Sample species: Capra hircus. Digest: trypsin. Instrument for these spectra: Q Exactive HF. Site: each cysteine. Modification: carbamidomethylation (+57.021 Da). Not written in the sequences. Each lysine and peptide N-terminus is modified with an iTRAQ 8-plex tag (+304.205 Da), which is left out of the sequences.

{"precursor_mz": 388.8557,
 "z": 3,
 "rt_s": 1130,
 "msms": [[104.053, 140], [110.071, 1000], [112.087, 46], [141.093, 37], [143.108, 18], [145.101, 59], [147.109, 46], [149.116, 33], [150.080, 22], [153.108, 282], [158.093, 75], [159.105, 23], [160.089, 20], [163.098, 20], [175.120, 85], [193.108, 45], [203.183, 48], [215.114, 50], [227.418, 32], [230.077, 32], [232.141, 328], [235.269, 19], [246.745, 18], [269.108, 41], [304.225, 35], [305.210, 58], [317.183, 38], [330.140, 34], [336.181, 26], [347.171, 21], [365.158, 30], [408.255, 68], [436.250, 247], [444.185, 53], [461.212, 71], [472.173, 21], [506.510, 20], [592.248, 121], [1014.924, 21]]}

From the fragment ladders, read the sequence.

In neutral form, the 3+ precursor at m/z 388.8557 has a mass of 1163.545 Da.

We read the y series from the C-terminus, starting from water plus a proton (19.018):
y1 175.120: +156.102 = R
y2 232.141: +57.021 = G
y3 347.171: +115.030 = D
y4 461.212: +114.041 = N
y5 592.248: +131.036 = M
Delta mass, final y ion to intact peptide (MH+): 572.30 = possibly H + M, after taking off the terminal +304.21

What the steps support is [gap 572.30]MNDGR; they leave the rest open.

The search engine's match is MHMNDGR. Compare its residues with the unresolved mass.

572.30 Da is [iTRAQ8plex]-MH, whose residues add up to 572.305.
The peptide's calculated mass is 1163.548 Da.

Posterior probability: 99%
Peaks accounted for: y1 at 175.120 | y2 at 232.141 | y3 at 347.171 | y4 at 461.212 | y5 at 592.248 | y6 2+ at 365.158 | b1 at 436.250 | y1-NH3 at 158.093 | y2-NH3 at 215.114 | y3-NH3 at 330.140 | y4-NH3 at 444.185 | a1 at 408.255 | int ND at 230.077 | int HM at 269.108 | immonium M at 104.053 | immonium H at 110.071 | immonium R-NH3 at 112.087